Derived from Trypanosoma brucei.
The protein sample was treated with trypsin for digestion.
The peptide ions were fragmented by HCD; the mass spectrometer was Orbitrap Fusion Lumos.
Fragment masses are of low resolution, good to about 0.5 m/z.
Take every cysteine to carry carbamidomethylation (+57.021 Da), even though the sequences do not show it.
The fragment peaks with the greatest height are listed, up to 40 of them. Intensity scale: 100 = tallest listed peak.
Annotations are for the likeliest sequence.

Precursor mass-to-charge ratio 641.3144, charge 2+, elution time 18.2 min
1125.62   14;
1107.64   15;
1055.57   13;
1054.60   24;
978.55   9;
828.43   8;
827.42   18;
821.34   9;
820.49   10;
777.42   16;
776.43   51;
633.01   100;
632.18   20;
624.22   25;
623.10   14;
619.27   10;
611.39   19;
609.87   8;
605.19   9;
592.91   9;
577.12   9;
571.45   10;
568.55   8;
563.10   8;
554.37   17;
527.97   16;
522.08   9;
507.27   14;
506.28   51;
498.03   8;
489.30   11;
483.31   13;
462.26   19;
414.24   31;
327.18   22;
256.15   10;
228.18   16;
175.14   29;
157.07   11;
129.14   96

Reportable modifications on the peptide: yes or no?
Negative.

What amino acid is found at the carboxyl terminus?
Arginine, i.e. R.

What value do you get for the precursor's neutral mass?
In daltons, 1280.614, from (m/z − 1.00728) × 2.

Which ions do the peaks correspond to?
175.14 y1; 462.26 y4; 776.43 y7; 1125.62 y10; 506.28 b4; 820.49 b7; 157.07 y1-H2O; 489.30 b4-NH3; 129.14 a1; 554.37 b10²⁺ or y10-H2O²⁺; 978.55 y9 or b9; 632.18 precursor-H2O²⁺; 507.27 b4+i; 777.42 y7+i

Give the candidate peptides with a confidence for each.
  RFSDKGEGTER (confidence 99%)

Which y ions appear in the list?
y1, y4, y7 and y10.